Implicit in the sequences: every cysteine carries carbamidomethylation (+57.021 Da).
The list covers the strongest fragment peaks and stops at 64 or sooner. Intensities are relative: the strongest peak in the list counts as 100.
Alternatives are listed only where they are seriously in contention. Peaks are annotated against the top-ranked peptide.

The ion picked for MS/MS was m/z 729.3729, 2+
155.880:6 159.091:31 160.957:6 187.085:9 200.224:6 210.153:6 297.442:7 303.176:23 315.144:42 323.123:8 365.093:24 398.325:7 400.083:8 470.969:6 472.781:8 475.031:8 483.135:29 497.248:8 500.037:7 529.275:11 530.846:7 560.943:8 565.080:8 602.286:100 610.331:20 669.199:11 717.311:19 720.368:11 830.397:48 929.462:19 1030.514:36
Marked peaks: 303.18 -> y3 +GAR; 602.29 -> y6 +PSD; 717.31 -> y7 +D; 830.40 -> y8 +I; 929.46 -> y9 +V; 1030.51 -> y10 +T; 315.14 -> b3 +GAW; 529.28 -> b5 +LT; 610.33 -> b6-H2O; 720.37 -> p-H2O++; 159.09 -> imm. W
ID: GAWLTVIDPSDGAR
How sure: confident
Monoisotopic mass: 1456.7310 Da
Precursor error: +0.1 ppm
Backbone bonds with an ion: 7 of 13
Species: Mycolicibacterium smegmatis
Residues the ladder does not order: G1-W3, P9-D11, G12-R14

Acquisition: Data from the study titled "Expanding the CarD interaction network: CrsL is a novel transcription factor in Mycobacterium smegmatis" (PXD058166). The sample is from Mycolicibacterium smegmatis. The sample: material: cells; genotype: CarD-FLAG; treatment: anhydrotetracycline induction; dose: 1 ng/mL anhydrotetracycline; time: stationary phase (24 h); medium: Middlebrook 7H9 with 0.2% glycerol and 0.05% Tween 80; extract: anti-FLAG immunoprecipitation eluate. Digest: trypsin. Acquisition: HCD on Orbitrap Fusion Lumos.